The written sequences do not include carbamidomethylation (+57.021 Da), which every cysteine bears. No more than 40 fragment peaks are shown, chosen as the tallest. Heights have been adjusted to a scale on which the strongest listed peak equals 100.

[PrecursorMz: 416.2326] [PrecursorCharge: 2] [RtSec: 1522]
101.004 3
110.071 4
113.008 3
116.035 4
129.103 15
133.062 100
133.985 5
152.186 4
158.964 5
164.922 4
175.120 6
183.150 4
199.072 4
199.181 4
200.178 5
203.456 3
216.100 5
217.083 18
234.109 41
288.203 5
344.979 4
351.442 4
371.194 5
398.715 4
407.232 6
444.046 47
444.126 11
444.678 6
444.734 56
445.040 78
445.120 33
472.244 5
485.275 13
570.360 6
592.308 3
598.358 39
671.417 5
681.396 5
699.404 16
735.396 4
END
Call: KVADALTN
ID confidence: 65%
Precursor neutral mass: 830.451 Da
Peak annotations: y1-17 = 116.035 | y1 = 133.062 | a2 = 200.178 | y2-18 = 216.100 | y2-17 = 217.083 | y2 = 234.109 | int ADAL = 371.194 | p-18(2+) = 407.232 | b5 = 485.275 | a6 = 570.360 | b6 = 598.358 | b7-18 = 681.396 | b7 = 699.404

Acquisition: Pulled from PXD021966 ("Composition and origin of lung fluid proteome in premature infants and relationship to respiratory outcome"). Material from Homo sapiens was analysed. Sample details: material: tracheal aspirate; clinical group: intubated premature infant with lung injury. For digestion, trypsin was used. Mass spectrometer Q Exactive, fragmentation HCD.